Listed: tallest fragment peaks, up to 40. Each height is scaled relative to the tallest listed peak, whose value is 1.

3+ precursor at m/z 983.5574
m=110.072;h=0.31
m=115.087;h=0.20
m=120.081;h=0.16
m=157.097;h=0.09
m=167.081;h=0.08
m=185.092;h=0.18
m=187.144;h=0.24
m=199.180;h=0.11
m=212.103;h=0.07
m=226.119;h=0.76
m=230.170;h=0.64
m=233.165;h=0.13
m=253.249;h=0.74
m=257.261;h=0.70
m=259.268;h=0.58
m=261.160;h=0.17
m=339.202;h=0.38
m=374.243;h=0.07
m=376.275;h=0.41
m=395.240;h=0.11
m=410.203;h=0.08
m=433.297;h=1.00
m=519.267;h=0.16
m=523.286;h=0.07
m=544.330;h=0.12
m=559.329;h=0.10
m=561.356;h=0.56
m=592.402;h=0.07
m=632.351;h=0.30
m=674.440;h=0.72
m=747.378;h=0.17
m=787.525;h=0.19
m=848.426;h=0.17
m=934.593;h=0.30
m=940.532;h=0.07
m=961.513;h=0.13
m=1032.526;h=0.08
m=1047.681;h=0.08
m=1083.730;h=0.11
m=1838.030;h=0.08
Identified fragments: {"H immonium": 110.07, "F immonium": 120.08, "internal PS-CO": 157.10, "internal PS-H2O": 167.08, "internal PS": 185.09, "a(2)": 187.14, "internal PN": 212.10, "internal PQ": 226.12, "whole tag": 230.17, "internal IF-CO": 233.17, "internal IF": 261.16, "internal PQL": 339.20, "internal LIF": 374.24, "y(1)": 376.28, "internal PSPQ": 410.20, "y(2)": 433.30, "internal PNGLH": 519.27, "internal PSPQL": 523.29, "y(3)-NH3": 544.33, "y(3)": 561.36, "internal PNGLHL": 632.35, "y(4)": 674.44, "y(5)": 787.53, "b(8)": 848.43, "y(6)": 934.59, "b(9)": 961.51, "y(7)": 1047.68}
Call: TIDPNGLHLPSFSPSPQLIFIIQGK(tmt), 90%
Mods: a TMT 6/10/11-plex tag on K25; Precursor mass error: +4.4 ppm; Backbone bonds with an ion: 9 of 24; Neutral mass: 2947.650 Da; Residues whose order the peaks leave open: T1-H8, P10-L18

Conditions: The sample was obtained from Lathyrus oleraceus subsp. oleraceus. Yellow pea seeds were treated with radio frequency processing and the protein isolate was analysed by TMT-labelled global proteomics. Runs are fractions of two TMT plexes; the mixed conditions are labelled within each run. The sample: material: seed protein isolate. The protease used was trypsin. These spectra were measured on Q Exactive.